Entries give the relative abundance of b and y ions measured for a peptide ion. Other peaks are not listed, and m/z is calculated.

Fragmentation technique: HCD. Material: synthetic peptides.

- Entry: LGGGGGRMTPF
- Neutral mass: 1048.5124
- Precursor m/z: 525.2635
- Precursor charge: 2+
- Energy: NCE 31
M/Z|int|annotation
166.086|2|y1
171.113|29|b2
228.134|8|b3
263.139|81|y2
364.187|4|y3
442.724|4|b10^2
468.721|1|y10^2
555.300|7|b7
708.350|3|y6
765.371|11|y7
787.388|50|b9
822.393|12|y8
879.414|53|y9
936.436|100|y10

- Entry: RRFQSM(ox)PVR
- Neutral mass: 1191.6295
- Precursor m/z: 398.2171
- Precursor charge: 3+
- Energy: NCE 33
M/Z|int|annotation
157.108|13|b2^2
175.119|90|y1
186.124|24|y3^2
230.643|4|b3^2
274.187|9|y2
294.672|11|b4^2
338.188|22|b5^2
371.240|100|y3
411.706|14|b6^2
460.278|29|b3
605.308|4|y5

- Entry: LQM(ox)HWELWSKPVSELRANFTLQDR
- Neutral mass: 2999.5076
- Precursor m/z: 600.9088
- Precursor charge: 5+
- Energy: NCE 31
M/Z|int|annotation
175.119|15|y1
242.150|13|b2
263.626|2|b4^2
290.146|4|y2
356.665|1|b5^2
389.185|3|b3
418.204|24|y3
421.187|8|b6^2
526.244|6|b4
531.289|21|y4
549.293|24|y14^3
570.768|3|b8^2
591.992|7|y15^3
617.339|17|y10^2
632.336|5|y5
681.860|6|y11^2
683.029|17|y17^3
703.363|3|b17^3
720.724|15|y18^3
725.376|44|y12^2
741.377|8|b18^3
763.738|8|y19^3
774.910|16|y13^2
776.392|4|b12^2
790.400|8|b19^3
823.436|100|y14^2
824.083|4|b20^3
825.764|6|y20^3
841.366|9|b6
871.450|7|y21^3
887.484|3|y15^2
931.000|9|y16^2
954.450|6|b7
1024.040|3|y17^2

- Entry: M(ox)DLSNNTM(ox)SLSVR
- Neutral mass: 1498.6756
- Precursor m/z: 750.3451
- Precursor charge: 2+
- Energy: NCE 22
M/Z|int|annotation
175.119|27|y1
263.070|58|b2
274.187|16|y2
361.219|72|y3
376.154|100|b3
463.186|28|b4
474.303|11|y4
519.256|2|y9^2
561.336|28|y5
562.772|5|y10^2
577.229|9|b5
619.314|19|y11^2
676.827|1|y12^2
691.272|12|b6
708.371|19|y6
792.319|5|b7
809.419|23|y7
923.461|20|y8
939.355|4|b8
1026.387|2|b9
1037.504|29|y9
1124.536|63|y10
1139.471|8|b10
1226.503|3|b11
1237.620|10|y11
1325.571|2|b12
1352.647|2|y12

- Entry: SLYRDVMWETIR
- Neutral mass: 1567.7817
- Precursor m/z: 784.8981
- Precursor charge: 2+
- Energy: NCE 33
M/Z|int|annotation
175.119|100|y1
201.123|27|b2
288.203|13|y2
389.251|35|y3
520.288|14|b4
526.255|12|b8^2
635.315|27|b5
704.373|24|y5
734.383|19|b6
835.413|23|y6
865.424|26|b7
934.482|38|y7
1049.508|32|y8
1051.503|18|b8
1180.546|52|b9
1281.593|24|b10
1394.677|28|b11

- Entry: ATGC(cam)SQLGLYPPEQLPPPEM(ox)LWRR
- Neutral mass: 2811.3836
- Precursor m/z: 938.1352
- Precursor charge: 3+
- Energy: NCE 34
M/Z|int|annotation
173.092|26|b2
175.119|66|y1
230.114|3|b3
331.220|3|y2
389.213|3|y5^2
390.144|17|b4
477.176|5|b5
502.261|8|y7^2
517.299|2|y3
550.787|24|y8^2
599.313|82|y9^2
605.235|11|b6
630.383|4|y4
655.856|8|y10^2
718.319|8|b7
719.885|7|y11^2
775.340|5|b8
777.419|6|y5
784.406|5|y12^2
832.932|10|y13^2
881.459|100|y14^2
888.424|4|b9
962.991|27|y15^2
1003.514|4|y7
1019.533|15|y16^2
1048.043|51|y17^2
1051.488|4|b10
1100.567|7|y8
1104.585|17|y18^2
1148.541|2|b11
1168.615|5|y19^2
1197.620|19|y9
1212.131|9|y20^2
1310.704|2|y10